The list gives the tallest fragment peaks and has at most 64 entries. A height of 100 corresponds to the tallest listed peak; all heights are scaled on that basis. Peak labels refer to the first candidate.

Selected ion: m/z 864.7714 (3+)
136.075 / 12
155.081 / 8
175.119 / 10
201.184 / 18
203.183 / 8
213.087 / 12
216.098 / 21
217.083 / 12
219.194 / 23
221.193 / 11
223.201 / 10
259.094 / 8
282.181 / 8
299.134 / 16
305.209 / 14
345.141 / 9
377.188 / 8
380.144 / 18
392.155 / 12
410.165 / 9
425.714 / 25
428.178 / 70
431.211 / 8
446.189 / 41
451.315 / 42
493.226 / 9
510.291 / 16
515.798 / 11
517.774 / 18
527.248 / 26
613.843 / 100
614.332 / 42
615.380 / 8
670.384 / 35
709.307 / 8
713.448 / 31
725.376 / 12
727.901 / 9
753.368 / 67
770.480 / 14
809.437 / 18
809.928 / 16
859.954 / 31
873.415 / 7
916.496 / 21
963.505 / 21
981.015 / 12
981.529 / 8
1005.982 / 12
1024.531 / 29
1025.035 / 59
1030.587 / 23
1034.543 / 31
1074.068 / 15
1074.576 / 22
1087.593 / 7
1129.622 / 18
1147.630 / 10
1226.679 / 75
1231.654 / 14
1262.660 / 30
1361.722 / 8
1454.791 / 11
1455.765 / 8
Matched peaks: 175.119 y1 +R; 770.480 y3 +K(+304.21)Y; 1129.622 y6 +PFD; 1226.679 y7 +P; 613.843 y7^2; 670.384 y8^2 +L; 1454.791 y9 +D; 727.901 y9^2; 809.437 y10^2 +Y; 859.954 y11^2 +T; 916.496 y12^2 +I; 981.015 y13^2 +E; 1024.531 y14^2 +S; 1074.068 y15^2 +V; 345.141 b3 +(+42.01)-STN; 446.189 b4 +T; 213.087 b2-18; 428.178 b4-18; 527.248 b5-18; 216.098 internal TN; 217.083 internal SE; 380.144 internal TYD; 431.211 internal SEIT; 493.226 internal ITYD; 136.075 imm. Y; 305.209 whole tag; 1025.035 y14^2 iso1; 1074.576 y15^2 iso1
Putative IDs:
  (+42.01)-STNTVSEITYDLPPFDK(+304.21)YR: 99%
Formula: C110[13C]7H178N27[15N]O38; Calculated mass: 2591.3062 Da; Error: -5.3 ppm; Bonds covered: 13 of 18; From protein: Uncharacterized protein (PTTT1_LOCUS12605, A0A8J9X0Q2); Residues: 2-20; Neutral mass: 2591.292 Da

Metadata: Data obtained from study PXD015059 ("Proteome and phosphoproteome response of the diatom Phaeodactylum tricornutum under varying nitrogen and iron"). Species sampled: Phaeodactylum tricornutum. Sample details: material: cells. The sample was digested using trypsin. Run on LTQ Orbitrap Velos.